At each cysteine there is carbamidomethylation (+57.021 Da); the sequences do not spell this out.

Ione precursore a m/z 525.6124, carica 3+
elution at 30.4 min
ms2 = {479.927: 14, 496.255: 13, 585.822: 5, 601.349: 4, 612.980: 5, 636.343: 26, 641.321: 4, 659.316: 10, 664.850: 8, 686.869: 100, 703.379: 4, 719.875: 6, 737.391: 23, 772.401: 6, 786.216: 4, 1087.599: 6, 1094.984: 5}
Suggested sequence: TTTTERILYYTGR
ID confidence: 99%
Modifications: none
Elemental formula: C69H111N19O23
Mass error: +3.4 ppm
Explained intensity: 75%
Bond coverage: 7 of 12
Neutral mass: 1573.815 Da
Labelled peaks: {"496.255": "y4+", "659.316": "y5+", "772.401": "y6+", "585.822": "y9++", "636.343": "y10++", "686.869": "y11++", "737.391": "y12++"}

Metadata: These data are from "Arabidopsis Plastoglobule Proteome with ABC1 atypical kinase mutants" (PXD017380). Source species: Arabidopsis thaliana. The sample: strain: Col-0; time: 2.5 weeks growth; medium: soil, 16 hour photoperiod. The enzyme used for digestion was trypsin. The instrument used was Q Exactive.